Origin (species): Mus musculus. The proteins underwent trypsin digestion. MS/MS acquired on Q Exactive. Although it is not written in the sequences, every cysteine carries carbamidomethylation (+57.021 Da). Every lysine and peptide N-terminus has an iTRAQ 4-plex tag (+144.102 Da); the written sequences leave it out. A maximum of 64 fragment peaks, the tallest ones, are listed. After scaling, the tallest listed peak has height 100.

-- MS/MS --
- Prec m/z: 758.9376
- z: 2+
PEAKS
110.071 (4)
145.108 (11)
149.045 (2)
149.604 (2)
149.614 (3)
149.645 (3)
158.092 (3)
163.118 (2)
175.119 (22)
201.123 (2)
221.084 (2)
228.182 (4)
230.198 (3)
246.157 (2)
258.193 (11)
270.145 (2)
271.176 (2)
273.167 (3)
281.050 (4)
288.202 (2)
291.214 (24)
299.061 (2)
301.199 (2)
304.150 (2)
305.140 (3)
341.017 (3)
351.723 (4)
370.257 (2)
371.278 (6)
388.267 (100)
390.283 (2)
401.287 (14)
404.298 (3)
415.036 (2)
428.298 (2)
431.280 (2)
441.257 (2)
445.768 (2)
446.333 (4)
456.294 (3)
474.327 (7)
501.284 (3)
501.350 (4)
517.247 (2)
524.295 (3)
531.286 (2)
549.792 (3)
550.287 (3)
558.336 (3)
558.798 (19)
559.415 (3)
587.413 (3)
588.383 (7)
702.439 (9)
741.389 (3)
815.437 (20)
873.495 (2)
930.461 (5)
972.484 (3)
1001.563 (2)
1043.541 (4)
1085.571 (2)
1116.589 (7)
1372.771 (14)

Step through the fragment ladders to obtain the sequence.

The precursor ion at m/z 758.9376 carries charge 2+, so its neutral mass is 1515.861 Da.

y ladder (C-terminus first), start = water + proton (19.018):
y1 175.119: +156.101 = R
y2 288.202: +113.083 = L/I
y3 401.287: +113.085 = L/I
y(n) 815.437: +414.150 = a gap, not read here
y(n) 930.461: +115.024 = D
y(n) 1043.541: +113.080 = L/I
From the last y ion to the intact peptide (MH+): 473.33 = tentatively G + K(+144.10), after taking off the terminal +144.10, order unknown

b-ion series, N-terminus onward, starting at 1.007 (a proton):
b2 474.327: +473.320 = tentatively G + K(+144.10), after taking off the terminal +144.10, order unknown
b3 587.413: +113.086 = L/I
b4 702.439: +115.026 = D
b6 873.495: +171.056 = tentatively G + N, order unknown
b7 1001.563: +128.068 = Q
b8 1116.589: +115.026 = D
From: last b ion; to: whole peptide (MH+ - H2O); difference: 382.27 = a gap, not read here

The steps fix {473.320}LD{171.056}QDLLR, where a mass stands for residues that they leave open. L is written for L/I.

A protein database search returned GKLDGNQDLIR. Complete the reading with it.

473.320: [iTRAQ4plex]-GK[iTRAQ4plex], 473.321 by calculation
171.056: GN, 171.064 by calculation
Peptide mass: 1515.861 Da (calculated).

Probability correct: 0.99
Peak identities:
145.108,tag ion
158.092,y1-NH3
175.119,y1
271.176,y2-NH3
288.202,y2
401.287,y3
446.333,a2
474.327,b2
501.284,b7^2+
549.792,b8-H2O^2+
550.287,b8-NH3^2+
558.336,int KLDG
558.798,b8^2+
559.415,a3
587.413,b3
702.439,b4
741.389,y6-NH3
815.437,y7
873.495,b6
930.461,y8
1001.563,b7
1043.541,y9
1116.589,b8